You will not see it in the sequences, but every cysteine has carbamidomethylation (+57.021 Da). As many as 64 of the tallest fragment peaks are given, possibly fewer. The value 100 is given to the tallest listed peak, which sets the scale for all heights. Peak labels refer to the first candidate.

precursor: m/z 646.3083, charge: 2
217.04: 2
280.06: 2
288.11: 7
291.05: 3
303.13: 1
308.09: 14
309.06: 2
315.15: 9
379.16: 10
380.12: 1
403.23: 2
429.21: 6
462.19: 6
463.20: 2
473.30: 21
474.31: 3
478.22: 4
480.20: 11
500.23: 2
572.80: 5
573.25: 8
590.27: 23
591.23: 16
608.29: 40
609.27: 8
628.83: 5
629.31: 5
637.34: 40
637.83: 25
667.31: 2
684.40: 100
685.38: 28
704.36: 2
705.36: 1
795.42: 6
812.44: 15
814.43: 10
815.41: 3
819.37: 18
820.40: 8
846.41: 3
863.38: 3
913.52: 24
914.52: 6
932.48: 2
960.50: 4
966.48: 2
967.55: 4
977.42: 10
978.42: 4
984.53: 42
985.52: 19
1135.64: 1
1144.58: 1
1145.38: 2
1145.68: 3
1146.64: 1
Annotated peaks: 315.15 y3 +PAK, 429.21 y4 +N, 500.23 y5 +A, 684.40 y7 +PS, 812.44 y8 +Q, 913.52 y9 +T, 984.53 y10 +A, 1144.58 y11 +C, 573.25 y11(2+), 308.09 b2 +FC, 379.16 b3 +A, 480.20 b4 +T, 608.29 b5 +Q, 705.36 b6 +P, 863.38 b8 +SA, 977.42 b9 +N, 667.31 y7-NH3, 795.42 y8-NH3, 966.48 y10-H2O, 967.55 y10-NH3, 291.05 b2-NH3, 462.19 b4-H2O, 590.27 b5-H2O, 846.41 b8-NH3, 960.50 b9-NH3, 637.34 prec-H2O(2+), 380.12 b3 M+1, 609.27 b5 M+1, 685.38 y7 M+1, 914.52 y9 M+1, 978.42 b9 M+1, 985.52 y10 M+1
Shortlist:
- FCATQPSANPAK, probability 99%
Elemental formula: C55H86N16O18S
Precursor mass error: -0.5 ppm
Intensity explained: 75%
Cleavages seen: 9 of 11
Protein match: Carboxysome shell protein (BAE27_10680, A0A1E7YL28)
Protein positions: 239-250
Organism: Acidithiobacillus caldus

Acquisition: This sample is of Acidithiobacillus caldus origin. Experimental condition: material: planktonic cells. The digestion used trypsin. Mass spectrometer used: LTQ Orbitrap Elite. Fragments were measured at unit resolution, so match them within 0.5 m/z.